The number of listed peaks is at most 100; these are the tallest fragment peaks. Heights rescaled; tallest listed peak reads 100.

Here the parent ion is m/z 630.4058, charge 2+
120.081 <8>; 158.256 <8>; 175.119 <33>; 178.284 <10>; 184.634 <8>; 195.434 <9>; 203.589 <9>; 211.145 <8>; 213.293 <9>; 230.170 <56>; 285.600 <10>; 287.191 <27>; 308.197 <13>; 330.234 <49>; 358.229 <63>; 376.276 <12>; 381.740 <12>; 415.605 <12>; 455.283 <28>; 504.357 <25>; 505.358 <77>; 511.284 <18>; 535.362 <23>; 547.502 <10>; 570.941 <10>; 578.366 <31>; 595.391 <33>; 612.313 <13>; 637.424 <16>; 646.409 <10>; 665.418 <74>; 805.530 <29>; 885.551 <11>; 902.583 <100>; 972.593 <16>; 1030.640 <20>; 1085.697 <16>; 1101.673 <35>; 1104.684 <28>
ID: (+229.16)-GAPPLPPILR [confident, 99%]
PTMs: a TMT 6/10/11-plex tag on the N-terminus
Molecular formula: C57[13C]4H103N14[15N]O13
Precursor mass error: +0.5 ppm
Matched intensity: 60%
Bond coverage: 5 of 9
Protein's organism: Canis lupus
Neutral mass: 1258.797 Da
Stretches of unproven order: P4-L5, P6-L9
Peak identities:
y8: 902.583
b5: 665.418
b2: 358.229
tag ion: 230.170
a2: 330.234
y5: 595.391
y1: 175.119
y5-NH3: 578.366
y7: 805.530
b3: 455.283
b1: 287.191
a5: 637.424
b9: 1085.697
PPL internal: 308.197
y8-NH3: 885.551
PL internal: 211.145

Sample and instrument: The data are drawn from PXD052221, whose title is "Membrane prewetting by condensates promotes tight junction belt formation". Material from Canis lupus familiaris was analysed. Enzyme: trypsin. The peptides were measured on Orbitrap Fusion Lumos.